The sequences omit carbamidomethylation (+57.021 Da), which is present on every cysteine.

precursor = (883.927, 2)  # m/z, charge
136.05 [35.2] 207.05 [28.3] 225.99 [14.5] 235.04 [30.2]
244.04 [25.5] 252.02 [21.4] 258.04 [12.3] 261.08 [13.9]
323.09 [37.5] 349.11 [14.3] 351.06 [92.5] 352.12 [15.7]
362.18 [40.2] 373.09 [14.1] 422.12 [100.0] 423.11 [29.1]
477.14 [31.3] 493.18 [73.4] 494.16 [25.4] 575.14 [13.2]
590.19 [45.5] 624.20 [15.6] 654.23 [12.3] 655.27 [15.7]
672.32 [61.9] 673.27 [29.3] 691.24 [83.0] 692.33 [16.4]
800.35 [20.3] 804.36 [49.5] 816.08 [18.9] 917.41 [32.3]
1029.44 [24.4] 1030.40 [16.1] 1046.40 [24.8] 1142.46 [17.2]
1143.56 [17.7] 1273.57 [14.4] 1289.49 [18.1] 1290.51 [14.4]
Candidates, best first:
- YANENEELITLDSQK (confidence 99%)
Formula: C75H119N19O30
Cleavages seen: 10 of 14
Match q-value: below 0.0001
Protein: Phenylalanine--tRNA ligase beta subunit (pheT, Q113M0)
Residues: 291-305
Organism: Trichodesmium erythraeum
Measured neutral mass: 1765.839 Da
Fragment annotation: a2 207.05, b2 235.04, y2-NH3 258.04, b3 349.11, y3 362.18, y4 477.14, b5-NH3 575.14, y5 590.19, y6 691.24, y6 iso1 692.33, y7 804.36, y8 917.41, y9-NH3 1029.44, y9-NH3 iso1 1030.40, y9 1046.40, b11-NH3 1273.57, y11 1289.49

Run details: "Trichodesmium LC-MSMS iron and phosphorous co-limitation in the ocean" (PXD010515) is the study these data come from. In terms of species, the sample is from Trichodesmium erythraeum IMS101. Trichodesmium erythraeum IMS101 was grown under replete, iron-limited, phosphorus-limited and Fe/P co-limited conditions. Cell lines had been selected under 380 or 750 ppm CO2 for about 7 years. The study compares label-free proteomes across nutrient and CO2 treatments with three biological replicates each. Sample details: strain: IMS101. Cleavage enzyme: trypsin. The mass spectrometer used for acquisition was Orbitrap Fusion. Expect fragment mass errors of up to 0.5 m/z.